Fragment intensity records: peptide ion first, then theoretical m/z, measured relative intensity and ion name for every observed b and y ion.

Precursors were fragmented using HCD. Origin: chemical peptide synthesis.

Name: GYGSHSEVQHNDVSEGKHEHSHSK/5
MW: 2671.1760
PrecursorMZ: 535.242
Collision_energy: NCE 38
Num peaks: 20
147.11 350 y1
221.09 388 b2
234.14 810 y2
371.20 267 y3
431.20 862 y7^2
458.24 401 y4
495.25 226 y8^2
523.76 400 y9^2
576.60 298 y15^3
595.29 999 y5
631.80 822 y11^2
656.27 265 b12^2
681.33 499 y12^2
724.33 905 y19^3
724.34 905 y6
738.84 359 y13^2
770.02 176 y20^3
795.87 551 y14^2
861.40 738 y7
864.40 325 y15^2

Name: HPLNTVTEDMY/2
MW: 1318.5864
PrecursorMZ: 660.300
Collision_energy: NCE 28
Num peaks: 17
182.08 459 y1
235.12 78 b2
313.12 170 y2
331.68 40 b6^2
348.20 24 b3
382.21 73 b7^2
428.15 16 y3
462.25 41 b4
504.24 61 b9^2
557.19 10 y4
563.29 80 b5
658.24 16 y5
662.36 398 b6
763.41 153 b7
892.45 93 b8
1007.48 999 b9
1138.52 301 b10

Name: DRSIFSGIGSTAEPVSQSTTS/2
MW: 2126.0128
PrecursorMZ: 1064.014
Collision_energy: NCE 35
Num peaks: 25
106.05 17 y1
207.10 278 y2
308.15 62 y3
395.18 110 y4
472.25 179 b4
523.24 107 y5
596.80 20 b12^2
610.27 137 y6
619.32 233 b5
661.32 53 b13^2
706.35 123 b6
709.85 43 b14^2
759.38 23 b15^2
763.37 148 b7
806.39 505 y8
876.46 423 b8
910.44 17 b18^2
933.48 134 b9
935.43 27 y9
1020.51 126 b10
1121.56 116 b11
1192.60 221 b12
1321.64 999 b13
1418.69 15 b14
1517.76 91 b15

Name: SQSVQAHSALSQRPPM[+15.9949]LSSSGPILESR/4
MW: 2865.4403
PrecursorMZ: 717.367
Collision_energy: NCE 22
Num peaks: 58
175.12 10 y1
216.10 497 b2
262.15 31 y2
303.13 49 b3
357.71 176 y6^2
369.68 6 b7^2
386.22 70 y7^2
391.19 48 y3
402.20 7 b4
413.20 10 b8^2
429.74 36 y8^2
448.71 25 b9^2
473.25 25 y9^2
504.28 68 y4
505.26 42 b10^2
516.77 18 y10^2
548.77 17 b11^2
573.31 8 y11^2
574.62 23 b16^3
612.31 51 b17^3
617.36 22 y5
619.99 13 y17^3
641.32 107 b18^3
657.68 8 y18^3
670.33 12 b19^3
690.85 55 b13^2
695.36 14 y13^2
699.34 12 b20^3
710.37 9 y20^3
714.41 164 y6
718.35 895 b21^3
743.88 17 y14^2
750.70 7 b22^3
756.06 18 y21^3
771.44 81 y7
779.74 41 y22^3
821.93 19 y15^2
822.42 80 y23^3
826.09 10 b24^3
855.45 111 y24^3
858.47 60 y8
861.42 41 b16^2
884.46 999 y25^3
885.96 25 y16^2
896.42 19 b9
917.97 37 b17^2
929.48 84 y17^2
945.50 76 y9
961.48 31 b18^2
986.02 32 y18^2
1005.00 23 b19^2
1009.51 11 b10
1021.54 11 y19^2
1032.53 20 y10
1048.51 24 b20^2
1065.05 16 y20^2
1077.02 58 b21^2
1182.09 9 b23^2

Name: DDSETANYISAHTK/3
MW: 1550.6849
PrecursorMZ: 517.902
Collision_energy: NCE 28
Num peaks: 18
147.11 699 y1
231.06 593 b2
248.16 170 y2
328.69 102 y6^2
385.22 98 y3
410.22 105 y7^2
456.26 136 y4
467.24 133 y8^2
502.76 230 y9^2
543.29 999 y5
553.29 608 y10^2
617.81 96 y11^2
656.37 450 y6
661.32 569 y12^2
819.44 255 y7
933.48 172 y8
1004.52 80 y9
1105.56 77 y10